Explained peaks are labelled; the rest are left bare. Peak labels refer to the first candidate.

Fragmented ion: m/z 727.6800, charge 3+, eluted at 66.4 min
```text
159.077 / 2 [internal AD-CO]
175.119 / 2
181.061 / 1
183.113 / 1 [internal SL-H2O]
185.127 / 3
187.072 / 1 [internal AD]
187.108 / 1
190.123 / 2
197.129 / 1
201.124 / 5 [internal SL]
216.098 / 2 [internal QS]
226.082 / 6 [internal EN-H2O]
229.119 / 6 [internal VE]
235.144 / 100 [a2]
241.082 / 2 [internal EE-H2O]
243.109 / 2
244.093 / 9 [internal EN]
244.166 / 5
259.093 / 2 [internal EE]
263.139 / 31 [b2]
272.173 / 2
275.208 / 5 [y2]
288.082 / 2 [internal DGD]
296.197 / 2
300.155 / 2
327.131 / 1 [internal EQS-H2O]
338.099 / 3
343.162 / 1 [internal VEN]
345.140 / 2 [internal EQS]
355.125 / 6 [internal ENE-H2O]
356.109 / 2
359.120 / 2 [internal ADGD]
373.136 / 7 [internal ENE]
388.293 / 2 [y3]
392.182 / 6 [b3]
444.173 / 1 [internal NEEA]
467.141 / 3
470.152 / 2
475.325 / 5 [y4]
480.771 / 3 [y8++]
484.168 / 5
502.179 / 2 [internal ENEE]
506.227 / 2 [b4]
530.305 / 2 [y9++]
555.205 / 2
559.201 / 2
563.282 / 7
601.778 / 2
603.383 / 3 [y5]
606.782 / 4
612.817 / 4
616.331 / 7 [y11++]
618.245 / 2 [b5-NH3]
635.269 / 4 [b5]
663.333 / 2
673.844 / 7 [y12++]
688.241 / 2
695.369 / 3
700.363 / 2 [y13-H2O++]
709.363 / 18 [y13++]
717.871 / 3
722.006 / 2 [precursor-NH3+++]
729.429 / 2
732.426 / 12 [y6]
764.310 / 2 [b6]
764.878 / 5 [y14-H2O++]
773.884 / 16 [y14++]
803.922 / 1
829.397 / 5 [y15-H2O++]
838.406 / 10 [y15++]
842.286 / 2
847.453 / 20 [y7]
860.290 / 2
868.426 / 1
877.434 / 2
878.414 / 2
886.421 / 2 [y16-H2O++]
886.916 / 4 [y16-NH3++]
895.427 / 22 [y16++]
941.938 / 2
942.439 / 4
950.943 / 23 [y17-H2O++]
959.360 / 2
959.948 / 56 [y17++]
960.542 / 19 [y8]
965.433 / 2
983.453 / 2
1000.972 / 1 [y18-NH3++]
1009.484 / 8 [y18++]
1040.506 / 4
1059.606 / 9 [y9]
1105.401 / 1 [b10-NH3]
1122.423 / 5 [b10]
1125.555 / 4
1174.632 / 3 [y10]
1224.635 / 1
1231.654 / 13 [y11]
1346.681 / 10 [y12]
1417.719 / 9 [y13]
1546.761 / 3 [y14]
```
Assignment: YVENEEADGDVLDEQSLKK
How sure: confident, 99%
Modified residues: none | Formula: C92H145N23O38 | Theoretical neutral mass: 2180.0121 Da | Error: +2.8 ppm | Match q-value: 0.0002 | Protein: LD41978p (Dmel\CG11964, Q9VHJ7) | Residues: 90-108 | Taxon: Drosophila melanogaster | Observed mass: 2180.018 Da | Stretches of unproven order: none

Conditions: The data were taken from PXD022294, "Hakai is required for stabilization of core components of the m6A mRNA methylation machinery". Source organism: Drosophila melanogaster. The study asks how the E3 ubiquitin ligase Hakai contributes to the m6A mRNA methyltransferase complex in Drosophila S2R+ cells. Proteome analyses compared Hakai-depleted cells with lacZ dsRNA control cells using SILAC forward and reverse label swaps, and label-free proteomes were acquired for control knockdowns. Recorded for this sample: strain: S2R+; material: cells; silac mix: Hakai knockdown (heavy) vs lacZ control knockdown (light), forward. enzyme=trypsin. Fragmentation: HCD; instrument: Q Exactive Plus.